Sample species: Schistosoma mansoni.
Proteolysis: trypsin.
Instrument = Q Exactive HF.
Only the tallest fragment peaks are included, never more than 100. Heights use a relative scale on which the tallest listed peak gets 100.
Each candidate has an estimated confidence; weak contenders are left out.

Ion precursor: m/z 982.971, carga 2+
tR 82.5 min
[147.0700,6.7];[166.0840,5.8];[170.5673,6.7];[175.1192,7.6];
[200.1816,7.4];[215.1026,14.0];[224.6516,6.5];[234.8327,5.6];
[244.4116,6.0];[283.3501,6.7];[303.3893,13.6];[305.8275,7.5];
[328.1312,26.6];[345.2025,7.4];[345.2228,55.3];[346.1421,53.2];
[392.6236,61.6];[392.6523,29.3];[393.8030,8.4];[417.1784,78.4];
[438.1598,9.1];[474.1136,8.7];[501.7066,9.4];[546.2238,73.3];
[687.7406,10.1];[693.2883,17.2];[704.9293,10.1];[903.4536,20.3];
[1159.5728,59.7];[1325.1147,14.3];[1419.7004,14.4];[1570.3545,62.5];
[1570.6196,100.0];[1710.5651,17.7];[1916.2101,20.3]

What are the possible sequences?
1. [Acetyl]-ATMAEFIQQSEINDGIR, confident

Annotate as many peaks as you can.
175.1192: y1, 345.2228: y3, 903.4536: y8, 1159.5728: y10, 1419.7004: y12, 215.1026: b2, 346.1421: b3, 417.1784: b4, 546.2238: b5, 693.2883: b6, 328.1312: b3-H2O

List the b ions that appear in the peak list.
b2, b3, b4, b5 and b6.

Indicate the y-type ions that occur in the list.
y1, y3, y8, y10 and y12.

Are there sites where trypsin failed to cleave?
None.

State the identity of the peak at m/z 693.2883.
The ion observed at m/z 693.2883 is b6. It represents the first 6 residues (ATMAEF), charge 1+.